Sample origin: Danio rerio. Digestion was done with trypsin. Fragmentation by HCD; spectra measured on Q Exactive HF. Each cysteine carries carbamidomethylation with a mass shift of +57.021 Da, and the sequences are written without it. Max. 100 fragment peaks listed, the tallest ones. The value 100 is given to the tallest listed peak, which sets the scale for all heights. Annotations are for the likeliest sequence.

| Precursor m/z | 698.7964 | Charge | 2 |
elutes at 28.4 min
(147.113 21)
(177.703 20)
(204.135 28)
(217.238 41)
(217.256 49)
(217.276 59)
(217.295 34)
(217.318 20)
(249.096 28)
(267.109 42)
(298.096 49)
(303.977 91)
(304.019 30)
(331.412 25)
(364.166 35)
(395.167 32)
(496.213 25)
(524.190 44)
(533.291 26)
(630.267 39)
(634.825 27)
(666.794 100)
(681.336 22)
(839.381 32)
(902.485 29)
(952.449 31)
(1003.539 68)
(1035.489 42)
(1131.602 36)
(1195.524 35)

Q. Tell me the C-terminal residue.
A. Lysine (K).

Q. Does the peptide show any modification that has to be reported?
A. Yes, this peptide has oxidation on M3.

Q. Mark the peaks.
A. 147.113: y1, 204.135: y2, 364.166: y3, 524.190: y4, 839.381: y7, 952.449: y8, 630.267: y10 2+, 298.096: b2, 1035.489: y9-CH4SO, 1195.524: y10-CH4SO, 666.794: precursor-CH4SO 2+

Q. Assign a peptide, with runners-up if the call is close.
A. HCM[Oxidation]ITTLCCGK 99%

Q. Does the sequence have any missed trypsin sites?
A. None.

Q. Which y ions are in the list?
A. y1, y2, y3, y4, y7, y8 and y10.